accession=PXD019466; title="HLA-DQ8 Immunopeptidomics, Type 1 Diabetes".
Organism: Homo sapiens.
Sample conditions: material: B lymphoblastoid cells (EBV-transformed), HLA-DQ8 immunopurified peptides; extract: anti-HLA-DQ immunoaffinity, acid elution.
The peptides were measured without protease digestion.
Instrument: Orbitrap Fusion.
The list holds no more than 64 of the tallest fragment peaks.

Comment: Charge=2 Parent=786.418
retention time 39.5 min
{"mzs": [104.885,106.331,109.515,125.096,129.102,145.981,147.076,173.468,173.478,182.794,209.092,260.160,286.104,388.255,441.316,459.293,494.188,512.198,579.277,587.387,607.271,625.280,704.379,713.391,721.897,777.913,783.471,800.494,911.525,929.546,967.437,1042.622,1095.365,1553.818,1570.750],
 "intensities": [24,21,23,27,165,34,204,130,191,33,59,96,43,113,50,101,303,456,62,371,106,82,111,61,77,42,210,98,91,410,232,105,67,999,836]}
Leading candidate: EPSDTIENVKAKIQ
Chance of being right: 0.99
Formula: C67H114N18O25; Monoisotopic mass: 1570.8203 Da; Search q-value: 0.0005; Order not fixed by the main ion series: P2-T5, N8-V9
Peak labels:
147.08 → y1
260.16 → y2
388.26 → y3
459.29 → y4
587.39 → y5
800.49 → y7
929.55 → y8
1042.62 → y9
721.90 → y13^2
713.39 → b13^2
783.47 → y7-NH3
911.53 → y8-H2O
209.09 → b2-H2O
512.20 → b5-H2O
625.28 → b6-H2O
967.44 → b9-H2O
704.38 → b13-H2O^2
777.91 → prec-NH3^2
441.32 → internal KAKI